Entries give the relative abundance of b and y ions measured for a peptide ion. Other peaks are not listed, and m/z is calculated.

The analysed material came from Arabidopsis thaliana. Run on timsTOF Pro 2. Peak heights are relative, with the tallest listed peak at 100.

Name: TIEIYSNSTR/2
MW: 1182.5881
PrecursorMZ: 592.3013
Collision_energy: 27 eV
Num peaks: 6
344.182 92 b3
477.242 92 y4
564.274 71 y5
727.337 69 y6
840.421 66 y7
969.464 100 y8

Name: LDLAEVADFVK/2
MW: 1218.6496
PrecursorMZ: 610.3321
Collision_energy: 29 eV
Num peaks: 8
229.118 84 b2
342.202 70 b3
579.314 100 y5
678.382 66 y6
807.425 24 y7
878.462 70 y8
991.546 32 y9
1106.573 36 y10

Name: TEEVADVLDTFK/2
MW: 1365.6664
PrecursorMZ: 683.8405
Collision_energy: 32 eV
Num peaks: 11
360.140 100 b3
459.209 99 b4
510.256 50 y4
623.340 72 y5
722.408 78 y6
744.341 41 b7
837.435 87 y7
857.425 97 b8
908.472 77 y8
1007.541 37 y9
1136.583 42 y10

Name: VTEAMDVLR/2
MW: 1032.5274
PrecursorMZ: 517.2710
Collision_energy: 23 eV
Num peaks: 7
330.166 62 b3
387.271 61 y3
502.298 58 y4
633.339 65 y5
704.376 100 y6
833.419 93 y7
934.466 73 y8

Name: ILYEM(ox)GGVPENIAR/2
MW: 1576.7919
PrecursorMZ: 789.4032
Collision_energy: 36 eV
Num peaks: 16
359.240 68 y3
390.239 63 b3
473.283 15 y4
519.281 22 b4
602.326 58 y5
666.317 17 b5
699.378 90 y6
723.338 99 b6
780.360 32 b7
798.447 100 y7
855.468 55 y8
879.428 61 b8
912.490 51 y9
1059.525 70 y10
1105.523 52 b10
1351.631 26 y12

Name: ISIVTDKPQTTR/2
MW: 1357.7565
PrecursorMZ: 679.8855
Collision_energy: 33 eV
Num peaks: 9
276.167 92 y2
602.326 100 y5
629.350 68 b6
730.421 43 y6
845.448 55 y7
946.495 91 y8
982.557 31 b9
1045.564 41 y9
1158.648 7 y10

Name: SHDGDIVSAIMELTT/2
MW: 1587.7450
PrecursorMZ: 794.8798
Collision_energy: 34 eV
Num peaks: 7
594.280 53 y5
724.326 40 b7
882.395 61 b9
995.479 39 b10
1126.520 100 b11
1255.562 53 b12
1368.646 70 b13

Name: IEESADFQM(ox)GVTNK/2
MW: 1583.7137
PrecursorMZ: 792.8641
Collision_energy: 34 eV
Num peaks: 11
362.203 73 y3
518.293 83 y5
645.273 91 b6
665.329 85 y6
793.387 68 y7
940.456 100 y8
1055.483 90 y9
1213.552 90 y11
1223.525 48 b11
1324.573 38 b12
1342.594 30 y12

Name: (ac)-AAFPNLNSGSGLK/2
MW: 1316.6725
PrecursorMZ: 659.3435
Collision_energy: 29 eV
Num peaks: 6
429.213 100 b4
461.272 62 y5
775.431 51 y8
889.474 39 y9
986.527 47 y10
1133.595 36 y11

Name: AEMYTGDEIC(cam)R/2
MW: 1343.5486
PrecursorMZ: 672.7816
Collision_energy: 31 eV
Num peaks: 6
332.127 95 b3
577.276 49 y4
692.303 55 y5
749.325 53 y6
850.372 100 y7
1013.436 40 y8

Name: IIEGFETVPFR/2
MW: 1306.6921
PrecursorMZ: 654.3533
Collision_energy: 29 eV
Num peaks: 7
419.240 100 y3
560.308 50 b5
748.399 89 y6
790.398 76 b7
895.467 67 y7
952.489 67 y8
1081.531 87 y9

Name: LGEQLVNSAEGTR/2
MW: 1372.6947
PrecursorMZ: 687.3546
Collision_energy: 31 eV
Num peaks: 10
428.214 100 b4
462.231 25 y4
533.268 52 y5
541.298 64 b5
620.300 67 y6
734.343 64 y7
833.411 53 y8
912.479 5 b9
946.495 50 y9
1260.618 37 y12